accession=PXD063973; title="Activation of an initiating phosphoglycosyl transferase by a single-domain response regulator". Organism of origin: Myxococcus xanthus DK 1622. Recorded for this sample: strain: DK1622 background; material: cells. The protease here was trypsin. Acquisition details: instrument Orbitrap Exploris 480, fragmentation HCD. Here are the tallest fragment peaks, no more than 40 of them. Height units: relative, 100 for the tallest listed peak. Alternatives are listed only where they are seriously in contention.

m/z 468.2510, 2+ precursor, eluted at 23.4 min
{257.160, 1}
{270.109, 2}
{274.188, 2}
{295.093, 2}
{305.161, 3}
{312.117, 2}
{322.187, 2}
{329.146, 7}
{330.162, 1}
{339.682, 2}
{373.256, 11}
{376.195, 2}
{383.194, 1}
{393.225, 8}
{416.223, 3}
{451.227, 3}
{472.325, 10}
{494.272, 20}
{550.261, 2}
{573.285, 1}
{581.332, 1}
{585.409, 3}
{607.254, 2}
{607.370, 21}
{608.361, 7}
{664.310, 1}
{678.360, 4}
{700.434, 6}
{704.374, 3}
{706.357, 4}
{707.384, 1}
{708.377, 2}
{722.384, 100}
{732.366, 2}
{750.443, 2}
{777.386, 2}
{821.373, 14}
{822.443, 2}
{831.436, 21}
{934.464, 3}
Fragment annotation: 305.161 y2-17, 312.117 b3-17, 322.187 y2, 329.146 b3, 376.195 y3-17, 393.225 y3, 494.272 y4, 704.374 y6-18, 722.384 y6
Assignment: NVDLTAFR (prob. 0.99)
Mods: none
Monoisotopic mass: 934.4872 Da
Intensity explained: 51%
Bond coverage: 5 of 7
Neutral mass: 934.487 Da
Order taken from the database: N1-V2, F7-R8